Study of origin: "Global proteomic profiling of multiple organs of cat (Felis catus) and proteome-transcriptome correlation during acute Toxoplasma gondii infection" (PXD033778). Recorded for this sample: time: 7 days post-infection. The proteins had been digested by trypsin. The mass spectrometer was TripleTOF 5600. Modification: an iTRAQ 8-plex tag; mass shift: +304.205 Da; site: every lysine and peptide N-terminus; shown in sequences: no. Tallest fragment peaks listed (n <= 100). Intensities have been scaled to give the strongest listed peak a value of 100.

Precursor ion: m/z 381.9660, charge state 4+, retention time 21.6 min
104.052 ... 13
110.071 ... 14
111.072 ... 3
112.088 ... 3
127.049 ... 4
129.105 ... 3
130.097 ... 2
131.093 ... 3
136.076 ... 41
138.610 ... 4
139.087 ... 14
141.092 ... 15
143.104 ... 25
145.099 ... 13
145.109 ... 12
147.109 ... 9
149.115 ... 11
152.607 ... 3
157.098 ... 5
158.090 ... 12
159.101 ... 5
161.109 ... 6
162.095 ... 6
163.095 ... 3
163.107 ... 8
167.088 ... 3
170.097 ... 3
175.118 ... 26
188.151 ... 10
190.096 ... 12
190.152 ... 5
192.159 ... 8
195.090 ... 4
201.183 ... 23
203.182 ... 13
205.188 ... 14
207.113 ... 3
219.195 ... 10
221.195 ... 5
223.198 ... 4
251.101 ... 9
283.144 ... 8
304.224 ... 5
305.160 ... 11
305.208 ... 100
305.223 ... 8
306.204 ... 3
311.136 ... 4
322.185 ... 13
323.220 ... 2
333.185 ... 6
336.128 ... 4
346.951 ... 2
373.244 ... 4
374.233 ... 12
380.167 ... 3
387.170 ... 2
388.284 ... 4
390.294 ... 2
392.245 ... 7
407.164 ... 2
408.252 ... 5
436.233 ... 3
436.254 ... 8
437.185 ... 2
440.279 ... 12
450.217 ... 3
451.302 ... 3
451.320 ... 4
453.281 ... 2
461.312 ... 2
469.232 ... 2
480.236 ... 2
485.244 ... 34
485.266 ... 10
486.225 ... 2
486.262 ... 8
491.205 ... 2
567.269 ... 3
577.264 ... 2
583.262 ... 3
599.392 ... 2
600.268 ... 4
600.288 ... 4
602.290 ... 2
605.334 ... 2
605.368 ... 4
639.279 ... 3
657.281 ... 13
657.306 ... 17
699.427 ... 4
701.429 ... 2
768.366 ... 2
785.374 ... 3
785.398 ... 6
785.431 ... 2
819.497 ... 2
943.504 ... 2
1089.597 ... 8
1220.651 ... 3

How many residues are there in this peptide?
Number of residues: 7.

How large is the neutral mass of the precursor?
1523.835 Da = 4 × (m/z − 1.00728).

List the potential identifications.
MKGDYFR, 0.99

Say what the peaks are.
y1 +R	175.12
y2 +F	322.19
y3 +Y	485.24
y4 +D	600.27
y5 +G	657.31
y6 +K	1089.60
b1 +M	436.25
y1-NH3	158.09
y2-NH3	305.16
y4-NH3	583.26
y5-H2O	639.28
a1	408.25
imm M	104.05
imm R-NH3	112.09
imm Y	136.08

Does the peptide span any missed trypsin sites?
Missed after K2; count 1.

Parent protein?
14-3-3 protein theta (YWHAB, A0ABI7VTP6), residues 154 to 160; the same sequence is also encoded elsewhere (other genes: 1).